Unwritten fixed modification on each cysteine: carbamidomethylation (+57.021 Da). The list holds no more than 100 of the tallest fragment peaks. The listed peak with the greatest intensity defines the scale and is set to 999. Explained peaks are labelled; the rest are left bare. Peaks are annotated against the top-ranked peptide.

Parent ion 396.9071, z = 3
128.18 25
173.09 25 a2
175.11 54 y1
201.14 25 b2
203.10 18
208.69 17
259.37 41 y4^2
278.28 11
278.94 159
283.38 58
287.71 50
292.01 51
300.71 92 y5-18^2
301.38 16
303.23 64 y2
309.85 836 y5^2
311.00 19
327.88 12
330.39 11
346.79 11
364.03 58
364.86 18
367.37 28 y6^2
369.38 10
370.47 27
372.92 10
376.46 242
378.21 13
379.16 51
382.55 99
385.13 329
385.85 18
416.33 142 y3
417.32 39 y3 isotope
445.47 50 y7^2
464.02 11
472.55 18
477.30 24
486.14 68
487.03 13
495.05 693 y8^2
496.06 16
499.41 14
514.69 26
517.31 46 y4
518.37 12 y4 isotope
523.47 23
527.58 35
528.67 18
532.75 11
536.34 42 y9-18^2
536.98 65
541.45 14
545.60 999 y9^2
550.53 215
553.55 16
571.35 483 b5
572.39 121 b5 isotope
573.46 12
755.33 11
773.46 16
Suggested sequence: VTVRDTTLKR (likely); alternatively VTVRDTTIKR (long shot)
Measured neutral mass: 1187.699 Da

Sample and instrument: This one is from Oryza sativa. Recorded for this sample: material: undifferentiated cultured cells; extract: tryptic digest. Enzymatic digestion was performed using trypsin. Data were collected on LTQ Orbitrap. MS2 resolution: low (0.5 m/z tolerance).